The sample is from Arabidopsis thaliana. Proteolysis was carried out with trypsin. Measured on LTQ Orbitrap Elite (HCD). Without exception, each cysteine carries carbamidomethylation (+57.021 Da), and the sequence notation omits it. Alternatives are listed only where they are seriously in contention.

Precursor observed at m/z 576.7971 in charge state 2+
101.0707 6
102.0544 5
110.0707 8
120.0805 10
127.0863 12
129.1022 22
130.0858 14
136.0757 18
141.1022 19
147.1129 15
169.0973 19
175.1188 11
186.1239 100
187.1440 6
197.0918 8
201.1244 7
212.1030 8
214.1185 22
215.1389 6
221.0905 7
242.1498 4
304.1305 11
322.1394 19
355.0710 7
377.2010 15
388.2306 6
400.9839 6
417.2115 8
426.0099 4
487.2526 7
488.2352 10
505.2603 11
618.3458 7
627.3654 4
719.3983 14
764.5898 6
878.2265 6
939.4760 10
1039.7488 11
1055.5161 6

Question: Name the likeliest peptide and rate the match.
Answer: NVGYTLQTEK (secure, 99%)

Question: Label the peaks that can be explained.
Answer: 101.0707 (immonium Q) | 102.0544 (immonium E) | 129.1022 (y1-H2O) | 130.0858 (y1-NH3) | 136.0757 (immonium Y) | 147.1129 (y1) | 186.1239 (a2) | 187.1440 (internal TL-CO) | 197.0918 (b2-NH3) | 214.1185 (b2) | 215.1389 (internal TL) | 221.0905 (internal GY) | 242.1498 (internal LQ) | 304.1305 (internal GYT-H2O) | 322.1394 (internal GYT) | 377.2010 (y3) | 487.2526 (y4-H2O) | 488.2352 (y4-NH3) | 505.2603 (y4) | 618.3458 (y5) | 719.3983 (y6) | 939.4760 (y8)

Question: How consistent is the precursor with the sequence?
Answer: m/z calculated: 576.7984. Resulting error: -2.3 ppm.

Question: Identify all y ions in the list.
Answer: y1, y3, y4, y5, y6 and y8.